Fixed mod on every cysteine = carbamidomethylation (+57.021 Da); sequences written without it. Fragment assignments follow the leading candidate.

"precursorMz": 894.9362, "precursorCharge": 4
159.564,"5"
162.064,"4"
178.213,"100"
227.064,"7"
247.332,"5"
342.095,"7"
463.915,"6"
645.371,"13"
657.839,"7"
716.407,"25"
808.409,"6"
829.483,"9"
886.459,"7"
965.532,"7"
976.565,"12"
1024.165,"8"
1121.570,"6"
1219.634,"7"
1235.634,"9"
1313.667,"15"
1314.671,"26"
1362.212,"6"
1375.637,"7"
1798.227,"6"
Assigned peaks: y5+ at 645.371, y6+ +A at 716.407, y7+ +L at 829.483, y8+ +F at 976.565, y10+ +NE at 1219.634, y15++ at 886.459, y18++ +K(+114.04)DL at 1121.570, y20++ +DL at 1235.634, b2-H2O+ at 227.064, b3-H2O+ at 342.095
Ranking:
1) EDDLNSFNATDLK(+114.04)DLSSHQLNEFLAQTLQR (confidence 90%)
Mods: a diglycine remnant of ubiquitin on K13
Molecular formula: C152H238N44O56
Calculated mass: 3575.7128 Da
Error: +0.8 ppm
Share of listed intensity explained: 33%
Bonds covered: 8 of 29
Protein match: Leukotriene A-4 hydrolase (LTA4H, P09960)
Taxon: Homo sapiens
Order not fixed by the main ion series: E1-T10, D11-L12, K13-L15, S16-L20, N21-E22, Q26-R30

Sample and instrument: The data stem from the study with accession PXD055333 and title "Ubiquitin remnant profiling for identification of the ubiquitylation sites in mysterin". This sample is of Homo sapiens origin. Experimental condition: strain: HEK293T; material: cells; genotype: mysterin RING finger and RZ finger mutant (H4014N/H4509A) overexpression; extract: K-ε-GG ubiquitin remnant peptide enrichment. Digestion of the proteins employed trypsin. Acquired on Orbitrap Fusion Lumos with HCD.